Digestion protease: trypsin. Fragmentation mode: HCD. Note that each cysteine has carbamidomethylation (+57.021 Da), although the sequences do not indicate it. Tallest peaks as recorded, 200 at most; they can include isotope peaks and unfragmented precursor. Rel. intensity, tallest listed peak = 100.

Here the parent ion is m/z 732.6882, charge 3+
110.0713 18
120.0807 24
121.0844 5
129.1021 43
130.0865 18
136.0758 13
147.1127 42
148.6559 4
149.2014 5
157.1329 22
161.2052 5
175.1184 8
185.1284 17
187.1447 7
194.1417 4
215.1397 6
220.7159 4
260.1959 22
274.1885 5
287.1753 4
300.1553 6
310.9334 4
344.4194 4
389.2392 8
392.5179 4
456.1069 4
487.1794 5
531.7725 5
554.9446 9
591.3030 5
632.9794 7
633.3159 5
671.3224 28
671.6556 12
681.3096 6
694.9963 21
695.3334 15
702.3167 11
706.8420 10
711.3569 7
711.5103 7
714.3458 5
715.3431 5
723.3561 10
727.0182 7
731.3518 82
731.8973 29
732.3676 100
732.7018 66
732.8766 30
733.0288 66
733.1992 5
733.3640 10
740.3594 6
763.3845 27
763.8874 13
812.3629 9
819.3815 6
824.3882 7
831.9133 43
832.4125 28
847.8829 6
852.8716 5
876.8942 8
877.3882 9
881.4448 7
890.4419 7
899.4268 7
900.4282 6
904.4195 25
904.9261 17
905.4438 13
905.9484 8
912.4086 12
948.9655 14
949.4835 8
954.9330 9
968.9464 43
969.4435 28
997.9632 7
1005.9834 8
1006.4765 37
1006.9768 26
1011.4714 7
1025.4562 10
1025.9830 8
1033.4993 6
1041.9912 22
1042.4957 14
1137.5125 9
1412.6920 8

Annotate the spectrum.
147.1127 y1 | 260.1959 y2 | 389.2392 y3 | 591.3030 y5 | 1412.6920 y11 | 706.8420 y11++ | 763.3845 y12++ | 831.9133 y13++ | 905.4438 y14++ | 948.9655 y15++ | 632.9794 y15+++ | 1006.4765 y16++ | 1041.9912 y17++ | 694.9963 y17+++ | 185.1284 b2 | 300.1553 b3 | 671.3224 b6 | 904.4195 b15++ | 968.9464 b16++ | 129.1021 y1-H2O | 130.0865 y1-NH3 | 997.9632 y16-NH3++ | 157.1329 a2 | 727.0182 p-NH3+++ | 110.0713 H immonium | 120.0807 F immonium | 121.0844 F immonium iso1 | 633.3159 y15+++ iso1 | 695.3334 y17+++ iso1 | 763.8874 y12++ iso1 | 832.4125 y13++ iso1 | 904.9261 b15++ iso1 | 905.9484 y14++ iso1 | 969.4435 b16++ iso1 | 1006.9768 y16++ iso1 | 1042.4957 y17++ iso1

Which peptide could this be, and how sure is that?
{"LADSFHLQQFFRDSDELK": 0.90}